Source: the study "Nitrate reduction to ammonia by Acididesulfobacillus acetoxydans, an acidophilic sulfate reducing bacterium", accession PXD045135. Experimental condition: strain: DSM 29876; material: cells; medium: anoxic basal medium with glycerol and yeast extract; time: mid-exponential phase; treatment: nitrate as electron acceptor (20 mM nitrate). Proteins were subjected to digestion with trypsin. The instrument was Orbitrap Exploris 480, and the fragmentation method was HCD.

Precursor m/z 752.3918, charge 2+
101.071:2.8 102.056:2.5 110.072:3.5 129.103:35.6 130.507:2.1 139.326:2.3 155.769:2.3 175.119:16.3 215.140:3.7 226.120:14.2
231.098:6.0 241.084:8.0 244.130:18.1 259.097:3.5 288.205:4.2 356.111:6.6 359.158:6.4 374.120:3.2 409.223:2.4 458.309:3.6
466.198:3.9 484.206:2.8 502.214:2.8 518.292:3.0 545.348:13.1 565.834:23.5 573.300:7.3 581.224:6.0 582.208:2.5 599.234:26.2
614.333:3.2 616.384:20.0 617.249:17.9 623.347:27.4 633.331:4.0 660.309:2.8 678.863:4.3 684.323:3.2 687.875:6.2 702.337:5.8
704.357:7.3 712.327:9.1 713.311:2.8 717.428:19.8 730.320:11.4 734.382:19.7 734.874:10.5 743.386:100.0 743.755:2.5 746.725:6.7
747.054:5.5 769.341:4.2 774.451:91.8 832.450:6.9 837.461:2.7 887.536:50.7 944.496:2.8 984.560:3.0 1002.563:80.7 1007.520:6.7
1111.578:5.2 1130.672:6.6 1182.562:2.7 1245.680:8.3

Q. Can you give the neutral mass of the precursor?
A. By the relation M = (m/z − 1.00728) × 2, M is 1502.769 Da.

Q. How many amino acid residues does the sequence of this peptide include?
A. Residues: 14.

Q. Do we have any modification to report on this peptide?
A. The answer is no.

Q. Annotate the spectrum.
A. 175.119 (y1), 288.205 (y2), 458.309 (y4), 545.348 (y5), 616.384 (y6), 717.428 (y7), 774.451 (y8), 887.536 (y9), 1002.563 (y10), 1130.672 (y11), 565.834 (y11++), 1245.680 (y12), 623.347 (y12++), 687.875 (y13++), 259.097 (b2), 374.120 (b3), 502.214 (b4), 617.249 (b5), 730.320 (b6), 984.560 (y10-H2O), 614.333 (y12-H2O++), 678.863 (y13-H2O++), 241.084 (b2-H2O), 356.111 (b3-H2O), 484.206 (b4-H2O), 599.234 (b5-H2O), 712.327 (b6-H2O), 713.311 (b6-NH3), 769.341 (b7-H2O), 102.056 (a1), 231.098 (a2), 702.337 (a6), 743.386 (precursor-H2O++), 244.130 (internal-DK), 359.158 (internal-DKD)

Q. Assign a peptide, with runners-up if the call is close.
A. EEDKDLGTASGLLR
How sure: secure

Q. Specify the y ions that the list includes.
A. y1, y2, y4, y5, y6, y7, y8, y9, y10, y11, y12 and y13.

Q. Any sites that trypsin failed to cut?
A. The sequence shows 1: after K4.